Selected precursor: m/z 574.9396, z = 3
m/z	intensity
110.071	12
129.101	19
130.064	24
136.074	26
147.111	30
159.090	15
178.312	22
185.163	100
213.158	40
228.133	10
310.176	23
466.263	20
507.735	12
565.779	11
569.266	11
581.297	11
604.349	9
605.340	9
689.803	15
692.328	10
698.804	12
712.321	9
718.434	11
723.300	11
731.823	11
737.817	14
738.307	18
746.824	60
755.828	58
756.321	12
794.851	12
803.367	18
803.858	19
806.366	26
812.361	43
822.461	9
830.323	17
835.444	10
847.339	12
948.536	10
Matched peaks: 147.111 -> y1 +K, 310.176 -> y2 +Y, 466.263 -> y4 +GV, 847.339 -> y7 +NQD(+23.96), 698.804 -> y11^2, 755.828 -> y12^2 +N, 812.361 -> y13^2 +L, 213.158 -> b2 +VL, 129.101 -> y1-H2O, 830.323 -> y7-NH3, 689.803 -> y11-H2O^2, 746.824 -> y12-H2O^2, 803.367 -> y13-H2O^2, 803.858 -> y13-NH3^2, 185.163 -> a2, 569.266 -> precursor-NH3^3, 228.133 -> internal LN, 136.074 -> Y immonium, 159.090 -> W immonium
Possible identities:
1) VLNSYWINQDGVYK + an aluminium ion in place of three protons (+23.958 Da) (site open) | 0.90

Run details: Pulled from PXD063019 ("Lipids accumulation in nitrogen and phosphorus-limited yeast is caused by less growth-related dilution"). Organisms in this study: Yarrowia lipolytica and Rhodotorula toruloides. Cryomilled cells lysed in SDS, reduced, NEM-alkylated, methanol-chloroform precipitated, UPS2 spiked, LysC/trypsin digested, medium-pH reverse-phase fractionated into 24 fractions; label-free DDA on nLC-1200 with Orbitrap Fusion Lumos, 90-min gradient. Conditions of this sample: strain: IFO0880; material: cells; method: label-free data-dependent acquisition, Orbitrap Fusion Lumos. The peptides come from proteins digested with trypsin. The method of fragmentation was HCD.